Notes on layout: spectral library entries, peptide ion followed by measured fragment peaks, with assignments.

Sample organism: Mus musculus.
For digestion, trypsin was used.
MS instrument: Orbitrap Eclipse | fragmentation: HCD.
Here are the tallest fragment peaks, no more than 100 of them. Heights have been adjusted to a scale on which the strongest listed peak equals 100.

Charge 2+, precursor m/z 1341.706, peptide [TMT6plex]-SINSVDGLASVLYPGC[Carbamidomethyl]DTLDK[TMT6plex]
230.170(100) [cleaved tag]
376.276(67) [y1+]
845.456(44) [b6+]
317.202(44) [b1+]
631.361(33) [b4+]
544.329(32) [b3+]
902.477(31) [b7+]
1134.564(25) [y8+]
430.286(22) [b2+]
603.366(20) [a4+]
1015.561(19) [b8+]
705.434(17) [y4+]
402.291(17) [a2+]
289.207(16) [a1+]
1086.598(15) [b9+]
987.566(14) [a8+]
491.302(13) [y2+]
730.429(12) [b5+]
702.434(11) [a5+]
1173.630(11) [b10+]
1155.620(11) [b10-H2O+]
430.139(10) [int PGC[Carbamidomethyl]D]
188.159(9)
613.350(7) [b4-H2O+]
315.112(7) [int PGC[Carbamidomethyl]]
516.334(6) [a3+]
1255.688(6) [b11-H2O+ isotope]
173.149(6)
186.153(5)
181.577(5)
604.385(5) [y3+]
176.159(5)
1254.689(5) [b11-H2O+]
513.176(5)
759.297(5)
1298.630(4) [y9+ isotope]
1297.627(4) [y9+]
828.433(4) [b6-NH3+]
412.276(4) [b2-H2O+]
1037.511(4) [y7+]
240.134(4)
1386.783(4)
248.181(4)
1272.699(3) [b11+]
820.460(3) [y5+]
299.191(3)
286.140(3) [int DGL]
287.191(3)
136.076(3) [immonium Y]
175.156(3)
447.313(3)
1145.635(3) [a10+]
331.254(3)
1117.557(3) [y8-H2O+ isotope]
454.229(3)
287.117(3)
525.267(3)
712.419(3) [b5-H2O+]
885.455(2) [b7-NH3+]
970.545(2)
1411.714(2)
531.186(2) [int PGC[Carbamidomethyl]DT]
229.167(2)
187.107(2) [int SV]
684.424(2)
1116.555(2) [y8-H2O+]
827.445(2) [b6-H2O+]
329.238(2)
773.472(2)
977.441(2)
998.544(2) [b8-NH3+]
181.570(2)
359.250(2) [y1-NH3+]
747.456(2)
997.551(2) [b8-H2O+]
357.177(2) [int DGLA]
1385.780(2) [b12+]
313.244(2)
549.242(2)
159.113(2) [int SV-CO]
969.554(2)
339.203(2)
476.306(2)
384.281(2)
605.349(2)
1069.581(2) [b9-NH3+]
616.276(2)
343.254(2)
301.243(2)
474.276(2) [y2-NH3+]
276.065(2) [int C[Carbamidomethyl]D]
1058.603(2) [a9+]
330.270(2)
315.259(2)
598.264(2)
359.102(2)
905.403(2)
1227.693(2)
981.495(2)
400.275(2)
How sure: secure, 99%

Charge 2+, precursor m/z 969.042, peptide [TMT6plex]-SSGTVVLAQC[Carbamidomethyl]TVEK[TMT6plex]
230.170(100) [cleaved tag]
562.303(61) [b4+]
661.371(53) [b5+]
760.439(44) [b6+]
376.276(31) [y1+]
534.308(26) [a4+]
633.376(23) [a5+]
873.523(19) [b7+]
317.202(14) [b1+]
505.318(14) [y2+]
461.255(13) [b3+]
248.181(13)
181.573(11)
289.207(11) [a1+]
188.159(10)
643.360(10) [b5-H2O+]
404.234(10) [b2+]
544.292(9) [b4-H2O+]
186.153(9)
732.445(8) [a6+]
518.277(8)
944.560(8) [b8+]
173.149(7)
604.387(6) [y3+]
110.071(6)
376.239(6) [a2+]
1064.558(6) [y7+]
176.159(6)
705.433(6) [y4+]
473.328(6)
865.463(4) [y5+]
617.346(4)
447.312(4)
175.156(4)
200.103(4) [int AQ]
433.260(4) [a3+]
589.350(3)
1177.640(3) [y8+]
327.166(3)
490.282(3)
175.119(3)
240.134(3) [int GTV-H2O]
244.075(3) [int C[Carbamidomethyl]T-H2O]
976.497(3) [y6-NH3+]
201.123(3) [int TV]
742.428(3) [b6-H2O+]
273.212(3)
229.166(3)
120.081(3)
228.098(3) [int SGT-H2O]
615.365(3)
258.145(3) [int GTV]
331.254(2)
1072.618(2) [b9+]
993.524(2) [y6+]
1232.643(2) [b10+]
262.086(2) [int C[Carbamidomethyl]T]
487.307(2) [y2-H2O+]
313.187(2) [int LAQ]
358.228(2)
136.076(2)
360.133(2) [int AQC[Carbamidomethyl]]
716.413(2)
660.383(2)
352.161(2)
331.218(2)
518.312(2)
345.177(2) [int SGTV]
343.144(2) [int C[Carbamidomethyl]TV-H2O]
315.259(2)
183.076(2)
230.177(2)
246.109(2) [int SGT]
299.171(2)
228.154(2)
173.128(2) [int TV-CO]
247.197(2)
171.076(2)
845.529(2) [a7+]
289.096(2) [int QC[Carbamidomethyl]]
133.043(2) [immonium C(cam)]
287.191(2)
361.153(2) [int C[Carbamidomethyl]TV]
264.098(2)
386.259(2)
359.248(2) [y1-NH3+]
372.134(1)
333.188(1)
961.590(1)
515.337(1)
329.181(1)
199.144(1) [int VV]
444.302(1)
1276.709(1) [y9+]
516.301(1)
272.070(1)
155.082(1)
486.287(1)
444.246(1)
313.244(1)
How sure: secure, 99%

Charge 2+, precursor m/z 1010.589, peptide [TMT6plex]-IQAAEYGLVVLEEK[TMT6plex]
230.170(100) [cleaved tag]
376.275(29) [y1+]
471.312(21) [b2+]
343.254(19) [b1+]
315.259(15) [a1+]
175.119(14)
742.429(13) [b5+]
181.571(11)
505.318(11) [y2+]
613.386(11) [b4+]
963.515(11) [b7+ isotope]
542.350(11) [b3+]
962.513(11) [b7+]
110.071(10)
416.249(9)
248.180(9)
120.081(8)
1076.598(8) [b8+ isotope]
188.159(8)
787.393(8)
136.076(7) [immonium Y]
747.444(6) [y4+]
1075.597(6) [b8+]
634.360(6) [y3+]
173.149(6)
905.492(6) [b6+]
529.333(6)
846.511(5) [y5+]
181.578(5)
779.429(5)
514.355(5) [a3+]
1174.666(5) [b9+]
176.159(5)
388.254(4)
186.153(4)
587.315(4)
714.432(4) [a5+]
1170.600(4)
1279.749(4)
692.395(4)
764.348(4)
588.354(4)
473.328(4)
1116.689(4)
213.087(3)
443.318(3) [a2+]
1274.734(3)
227.103(3)
978.997(3)
892.508(3)
878.501(3) [a6+ isotope]
1265.600(2)
738.469(2)
1047.604(2) [a8+]
175.156(2)
298.176(2)
877.496(2) [a6+]
1428.662(2)
585.392(2) [a4+]
946.584(2) [y6+ isotope]
301.207(2)
489.361(2)
185.092(2)
331.217(2)
229.166(2)
243.134(2)
158.092(2)
197.128(2)
199.108(2)
945.582(2) [y6+]
201.087(2)
874.501(2)
513.287(2)
350.134(2) [int EYG]
171.113(2)
1541.746(2)
490.253(2)
346.175(2)
1370.673(2)
254.113(2)
616.348(2) [y3-H2O+]
280.165(2)
1157.654(2)
226.119(2)
719.355(2)
1115.689(2) [y8+]
1798.864(2)
173.092(2)
284.124(2)
279.097(2)
229.186(2)
1241.637(2)
1864.049(2)
1905.895(2)
241.082(2)
356.156(2)
443.226(2)
664.401(2)
1801.857(2)
1906.072(2)
How sure: secure, 99%

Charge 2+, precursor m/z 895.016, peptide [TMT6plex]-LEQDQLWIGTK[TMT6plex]
230.170(100) [cleaved tag]
248.181(33)
715.382(30) [b4+]
110.071(30)
534.345(21) [y3+]
843.440(20) [b5+]
708.355(19)
376.276(18) [y1+]
343.254(16) [b1+]
472.297(15) [b2+]
315.259(14) [a1+]
957.526(13) [b6+ isotope]
956.524(12) [b6+]
175.119(11)
188.160(10)
647.429(9) [y4+]
409.219(9)
377.238(9)
807.423(9)
1143.604(8)
579.312(8)
1177.600(7)
658.388(7)
815.445(7) [a5+]
176.160(6)
186.153(6)
833.508(6) [y5+]
928.527(6) [a6+]
444.302(6) [a2+]
1115.609(6)
159.092(6) [immonium W]
181.577(6)
173.150(6)
244.093(6)
732.408(6)
477.323(6) [y2+]
600.355(5) [b3+]
303.223(5)
331.218(5)
680.359(5)
355.125(5)
195.087(5)
136.076(4)
349.244(4)
1460.719(4)
1122.564(4)
572.361(4) [a3+]
120.081(4)
329.239(4)
1017.572(4)
1142.604(3) [b7+]
614.334(3)
175.087(3)
158.092(3)
372.151(3) [int QDQ]
249.098(3)
229.167(3)
242.150(3)
644.309(3)
1114.608(3) [a7+]
774.365(3)
444.154(3)
197.128(3)
267.109(3)
287.192(3)
273.212(3)
1256.686(3)
860.445(3)
175.156(3)
947.593(3)
221.103(3)
357.159(2)
920.507(2)
181.570(2)
169.133(2)
240.098(2)
423.199(2)
272.175(2)
290.160(2)
317.202(2)
207.113(2)
284.124(2)
269.124(2)
946.590(2) [y6+]
301.243(2)
158.136(2)
357.176(2) [int DQL]
1631.893(2)
306.119(2)
1032.494(2)
1075.649(2)
640.276(2)
1251.601(2)
314.113(2)
779.428(2)
201.123(2)
483.183(2)
167.093(2)
155.126(2)
1292.631(2)
How sure: secure, 99%

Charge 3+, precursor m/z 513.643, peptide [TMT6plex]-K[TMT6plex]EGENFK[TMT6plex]
230.170(100) [cleaved tag]
376.275(33) [y1+]
691.398(30)
692.902(29)
1224.659(20)
1228.681(17)
690.897(16)
110.071(15)
437.773(15)
1230.675(14)
1222.661(13)
523.344(13) [y2+]
637.386(13) [y3+]
248.180(12)
823.451(12) [y5+]
344.741(11)
508.792(11) [b5++]
247.196(11)
188.159(11)
451.771(11) [b4++]
952.493(10) [y6+]
414.255(10)
331.218(10)
494.795(9)
280.220(9)
181.574(8)
173.149(8)
358.739(8) [b2++]
568.329(7)
655.379(7)
591.332(7)
176.159(7)
1016.576(7) [b5+]
186.153(7)
120.081(7) [immonium F]
682.887(6)
175.119(6)
1206.639(5)
429.302(5)
682.388(5)
1211.654(5)
874.539(4) [a4+]
587.427(4) [b1+]
175.156(4)
387.249(4) [b3++]
303.223(4)
1205.636(4)
745.409(4)
432.312(4)
1152.624(4)
386.260(4)
155.126(4)
294.218(4) [b1++]
273.212(4)
859.452(4)
433.310(3)
313.243(3)
561.355(3)
620.360(3) [y3-NH3+]
720.422(3)
507.968(3) [parent-NH3+++]
717.414(3)
902.535(3) [b4+]
222.157(3)
1027.538(3)
221.160(3)
159.133(3)
359.212(3)
748.416(3) [y4-H2O+]
136.076(3)
716.470(3) [b2+]
1154.635(3)
766.429(3) [y4+]
934.483(3) [y6-H2O+]
275.192(3)
1006.517(3)
559.344(3)
486.281(3)
861.460(3)
558.345(3)
229.167(3)
331.254(3)
1008.525(2)
489.359(2)
158.136(2)
858.451(2)
559.433(2) [a1+]
373.252(2)
218.150(2)
156.123(2)
343.254(2)
158.129(2)
1181.656(2)
219.146(2)
485.328(2)
330.270(2)
980.534(2)
1194.634(2)
1135.648(2)
1151.625(2)
How sure: secure, 99%

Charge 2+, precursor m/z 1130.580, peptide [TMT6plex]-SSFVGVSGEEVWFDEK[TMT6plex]
230.170(100) [cleaved tag]
376.275(35) [y1+]
551.302(30) [b3+]
404.234(24) [b2+]
505.318(24) [y2+]
523.307(20) [a3+]
707.391(16) [b5+]
401.112(16)
181.576(15)
650.370(14) [b4+]
317.202(13) [b1+]
110.071(10)
272.070(10)
376.239(9) [a2+]
188.159(9)
806.460(8) [b6+]
500.180(8)
620.344(7) [y3+]
176.159(7)
186.153(7)
622.376(7) [a4+]
953.490(6) [y5+]
767.412(6) [y4+]
1208.598(6) [b10+]
289.207(6) [a1+]
489.359(6)
273.212(6)
173.149(6)
416.234(6)
159.092(5) [immonium W]
120.081(5) [immonium F]
248.180(5)
778.465(5) [a6+]
1079.553(5) [b9+]
175.119(5)
533.291(5) [b3-H2O+]
136.076(4)
576.355(4)
1511.699(4)
529.301(4)
934.444(4)
1454.683(4)
487.307(4) [y2-H2O+]
227.102(4)
1099.541(3)
175.156(3)
386.223(3) [b2-H2O+]
403.145(3) [int SGEE]
229.166(3)
301.207(3)
181.569(3)
893.489(3) [b7+]
1308.666(3)
828.438(3)
1097.509(3)
659.390(3)
247.197(3)
613.265(3)
301.243(3)
521.292(3)
384.086(2)
313.243(2)
1180.602(2) [a10+]
329.238(2)
913.385(2)
704.394(2)
502.213(2)
155.081(2)
274.103(2) [int SGE]
183.149(2)
201.123(2)
316.113(2) [int GEE]
240.098(2)
414.214(2)
374.223(2)
700.335(2)
183.113(2)
235.108(2) [int SF]
259.093(2) [int EE]
386.259(2)
358.228(2)
385.134(2)
428.262(2)
679.396(2) [a5+]
343.253(2)
457.297(2)
207.113(2) [int SF-CO]
1052.562(2) [y6+]
1307.670(2) [b11+]
951.516(2)
1840.821(2)
199.108(2)
1057.016(2)
721.257(2)
626.417(2)
315.112(2)
601.313(2)
1383.639(2)
472.185(2)
213.087(2)
How sure: secure, 99%